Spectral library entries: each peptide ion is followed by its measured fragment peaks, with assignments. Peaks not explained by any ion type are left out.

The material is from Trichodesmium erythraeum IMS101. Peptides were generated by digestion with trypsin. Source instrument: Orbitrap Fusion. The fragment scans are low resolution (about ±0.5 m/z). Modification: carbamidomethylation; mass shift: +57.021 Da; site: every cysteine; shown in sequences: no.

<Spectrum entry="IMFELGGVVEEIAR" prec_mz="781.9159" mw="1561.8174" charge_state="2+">
<MZ>929.4 1042.5 716.3 217.1 872.4 1043.5 1171.5 1318.6 245.1 1319.6 617.2 408.1 1172.5 488.2 873.4 815.4 175.1 392.1 359.2 616.3 717.3 246.1 521.2 229.1 912.4 1153.5 816.4 1449.7 618.3 493.1 599.3 342.2 374.2</MZ>
<rel_int>100 55 29 29 27 25 24 24 22 17 15 14 13 11 11 8 8 8 8 8 8 6 6 4 4 3 3 3 3 3 3 3 2</rel_int>
<ann>"y9" "y10" "y6" "a2" "y8" "y10 iso1" "y11" "y12" "b2" "y12 iso1" "y5" "y7 2+" "y11 iso1" "y4" "y8 iso1" "y7" "y1" "b3" "y3" "b5-H2O" "y6 iso1" "y2" "b4" "y2-NH3" "y9-NH3" "y11-H2O" "y7 iso1" "y13" "y5 iso1" "a4" "y5-H2O" "y3-NH3" "b3-H2O"</ann>
</Spectrum>
Match probability: 0.99

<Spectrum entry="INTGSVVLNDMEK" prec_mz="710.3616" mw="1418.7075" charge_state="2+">
<MZ>749.3 848.4 750.3 849.3 129.0 228.1 636.2 456.1 329.1 147.1 1091.4</MZ>
<rel_int>100 74 47 39 39 37 32 31 31 31 29</rel_int>
<ann>"y6" "y7" "y6 iso1" "y7 iso1" "y1-H2O" "b2" "y5" "b5-NH3" "b3" "y1" "y10"</ann>
</Spectrum>
Match probability: 0.99

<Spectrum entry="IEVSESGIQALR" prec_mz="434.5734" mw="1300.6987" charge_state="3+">
<MZ>487.2 175.0 341.1 359.1 488.2 157.0 657.2 243.1 600.2 215.0 411.1 314.1 271.1</MZ>
<rel_int>100 57 40 31 26 23 23 22 18 18 17 15 14</rel_int>
<ann>"y4" "y1" "y3-H2O" "y3" "y4 iso1" "y1-H2O" "y6" "b2" "y5" "a2 or b4 2+" "b4-H2O" "a3 or b6-H2O 2+" "y2-NH3"</ann>
</Spectrum>
Match probability: 0.99

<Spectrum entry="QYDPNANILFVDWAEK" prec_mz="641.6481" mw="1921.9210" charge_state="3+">
<MZ>894.3 803.3 895.3 747.3 533.2 786.2 648.2 1007.4 258.0 347.1 389.1 672.2 804.3 671.2 618.2 136.0 787.2 276.1 159.0 785.3 147.1 407.1</MZ>
<rel_int>100 59 50 43 38 37 34 29 25 25 24 23 23 21 21 21 20 19 19 18 18 17</rel_int>
<ann>"y7" "b7" "y7 iso1" "y6" "y4" "b7-NH3" "y5" "y8" "y2-H2O" "y3" "b3-H2O" "b6-NH3" "b7 iso1" "b6-H2O" "b5 or y10 2+" "immonium Y" "b7-NH3 iso1" "y2" "immonium W" "b7-H2O" "y1" "b3"</ann>
</Spectrum>
Match probability: 0.99

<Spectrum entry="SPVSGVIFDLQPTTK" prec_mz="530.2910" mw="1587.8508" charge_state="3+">
<MZ>446.2 527.2 428.1 802.3 557.2 687.3 447.2 509.2 147.0 129.1 410.1 499.2 248.1 528.2 640.3 349.1 284.1 175.1 331.1 185.1 803.4</MZ>
<rel_int>100 41 35 27 22 17 17 16 15 15 14 13 12 12 11 11 10 9 9 8 8</rel_int>
<ann>"y4" "b6" "b5" "y7" "y5-NH3" "y6" "y4 iso1" "b6-H2O" "y1" "y1-H2O" "b5-H2O" "a6 or b10-H2O 2+" "y2" "b6 iso1" "b7" "y3" "b3" "y3 2+" "y3-H2O" "b2" "y7 iso1"</ann>
</Spectrum>
Match probability: 0.99

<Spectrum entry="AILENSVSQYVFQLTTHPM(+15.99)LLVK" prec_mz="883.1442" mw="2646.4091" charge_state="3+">
<MZ>157.1 185.1 716.3 1055.5 717.3 1168.5 1444.6 1056.5 1443.7 298.2 853.4 1232.5 1169.6 427.2 954.4 359.2 246.1 147.0 472.2 1296.6 722.8 1479.7</MZ>
<rel_int>100 81 75 42 40 35 30 29 28 26 21 20 19 19 19 17 15 14 14 12 12 12</rel_int>
<ann>"a2" "b2" "y6" "y9" "y6 iso1" "y10" "y12 iso1" "y9 iso1" "y12" "b3" "y7" "y21 2+" "y10 iso1" "b4" "y8" "y3" "y2" "y1" "y4" "y11" "y12 2+" "b13"</ann>
</Spectrum>
Match probability: 0.99